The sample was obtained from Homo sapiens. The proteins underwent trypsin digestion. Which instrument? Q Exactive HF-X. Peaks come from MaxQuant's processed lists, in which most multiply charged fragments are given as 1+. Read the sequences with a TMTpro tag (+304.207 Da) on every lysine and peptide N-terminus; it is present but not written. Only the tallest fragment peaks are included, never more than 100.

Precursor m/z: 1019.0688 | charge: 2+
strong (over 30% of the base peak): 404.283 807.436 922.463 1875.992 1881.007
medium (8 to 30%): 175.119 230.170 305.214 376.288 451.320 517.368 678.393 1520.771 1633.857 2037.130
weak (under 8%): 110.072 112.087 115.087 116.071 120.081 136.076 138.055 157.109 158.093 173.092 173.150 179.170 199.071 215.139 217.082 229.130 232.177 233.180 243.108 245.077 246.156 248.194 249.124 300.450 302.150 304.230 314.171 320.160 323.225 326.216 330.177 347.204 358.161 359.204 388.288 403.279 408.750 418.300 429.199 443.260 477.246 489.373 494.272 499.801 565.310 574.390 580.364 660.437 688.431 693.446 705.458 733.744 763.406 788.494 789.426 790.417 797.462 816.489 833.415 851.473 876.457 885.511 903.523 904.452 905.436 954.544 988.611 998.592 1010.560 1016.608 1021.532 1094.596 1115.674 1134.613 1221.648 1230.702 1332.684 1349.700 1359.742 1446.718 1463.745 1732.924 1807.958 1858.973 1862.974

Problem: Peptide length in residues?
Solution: The peptide is 16 residues long.

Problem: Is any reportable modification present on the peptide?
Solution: Yes, modified as follows: deamidation on N9.

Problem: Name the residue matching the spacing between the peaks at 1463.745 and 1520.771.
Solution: The difference is 57.026, which corresponds to glycine (G), residue mass 57.021.

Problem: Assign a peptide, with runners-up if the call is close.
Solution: VIGNQSLVN[Deamidated]ELAFTAR, 99%

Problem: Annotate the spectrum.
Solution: 112.09: R-NH3 immonium | 120.08: F immonium | 157.11: y1-H2O | 158.09: y1-NH3 | 173.09: internal TA | 175.12: y1 | 217.08: internal N[Deamidated]E-CO | 229.13: y2-NH3 | 243.11: internal NQ | 245.08: internal N[Deamidated]E | 246.16: y2 | 249.12: internal FT | 302.15: internal AFT-H2O | 305.21: whole tag | 314.17: internal ELA | 320.16: internal AFT | 330.18: y3-NH3 | 347.20: y3 | 358.16: internal N[Deamidated]EL | 376.29: a1 | 404.28: b1 | 429.20: internal N[Deamidated]ELA | 477.25: y4-NH3 | 489.37: a2 | 494.27: y4 | 517.37: b2 | 565.31: y5 | 574.39: b3 | 660.44: a4 | 678.39: y6 | 688.43: b4 | 788.49: a5 | 789.43: y7-H2O | 790.42: y7-NH3 | 807.44: y7 | 816.49: b5 | 885.51: b6-H2O | 903.52: b6 | 904.45: y8-H2O | 905.44: y8-NH3 | 922.46: y8 | 988.61: a7 | 998.59: b7-H2O | 1010.56: prec-NH3 2+ | 1016.61: b7 | 1021.53: y9 | 1115.67: b8 | 1134.61: y10 | 1221.65: y11 | 1230.70: b9 | 1332.68: y12-NH3 | 1349.70: y12 | 1359.74: b10 | 1446.72: y13-NH3 | 1463.75: y13 | 1520.77: y14 | 1633.86: y15 | 2037.13: prec

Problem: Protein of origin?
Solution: Delta(3,5)-Delta(2,4)-dienoyl-CoA isomerase, mitochondrial (ECH1, Q13011), residues 215 to 230.